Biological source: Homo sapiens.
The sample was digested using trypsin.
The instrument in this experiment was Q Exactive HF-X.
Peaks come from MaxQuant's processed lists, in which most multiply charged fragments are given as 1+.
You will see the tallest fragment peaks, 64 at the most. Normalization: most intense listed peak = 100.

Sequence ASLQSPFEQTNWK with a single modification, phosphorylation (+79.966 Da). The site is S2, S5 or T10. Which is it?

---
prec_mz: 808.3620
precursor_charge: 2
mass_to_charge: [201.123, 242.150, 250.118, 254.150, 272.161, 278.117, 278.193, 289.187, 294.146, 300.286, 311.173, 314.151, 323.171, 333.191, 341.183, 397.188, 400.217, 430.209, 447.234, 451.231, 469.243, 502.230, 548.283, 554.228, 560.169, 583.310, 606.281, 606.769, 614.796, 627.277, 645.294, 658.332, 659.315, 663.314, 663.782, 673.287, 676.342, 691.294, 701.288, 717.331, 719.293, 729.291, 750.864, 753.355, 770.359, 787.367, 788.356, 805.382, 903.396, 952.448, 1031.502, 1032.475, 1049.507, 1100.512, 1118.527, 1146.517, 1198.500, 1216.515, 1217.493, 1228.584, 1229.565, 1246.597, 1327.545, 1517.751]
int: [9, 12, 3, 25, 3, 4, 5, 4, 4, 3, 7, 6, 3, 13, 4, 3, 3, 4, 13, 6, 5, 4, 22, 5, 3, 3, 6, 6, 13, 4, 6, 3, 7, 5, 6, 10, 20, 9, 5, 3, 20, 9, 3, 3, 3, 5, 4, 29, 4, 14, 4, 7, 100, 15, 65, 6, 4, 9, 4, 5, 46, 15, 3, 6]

It is S5, and not S2, that fits b3 at 272.161, b4 at 400.217 and y9 at 1216.515. The signal assigned to y4 at 548.283, y6 at 805.382 and y8 at 1049.507 is compatible with S5 and not with T10. The site is S5, that is, ASLQS(ph)PFEQTNWK.

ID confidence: 0.99
Labelled peaks: SL internal 201.12 | LQ internal 242.15 | b3-H2O 254.15 | b3 272.16 | y2 333.19 | b4 400.22 | y3-NH3 430.21 | y3 447.23 | b5-H3PO4 469.24 | PFEQ internal 502.23 | y4 548.28 | y5-H2O 658.33 | y5-NH3 659.32 | y10-H2O 2+ 663.78 | y5 676.34 | y6-H2O 787.37 | y6-NH3 788.36 | y6 805.38 | y7 952.45 | y8-H2O 1031.50 | y8-NH3 1032.48 | y8 1049.51 | y9-H3PO4 1118.53 | y9-H2O 1198.50 | y9 1216.52 | y10-H3PO4 1246.60 | y10-NH3 1327.55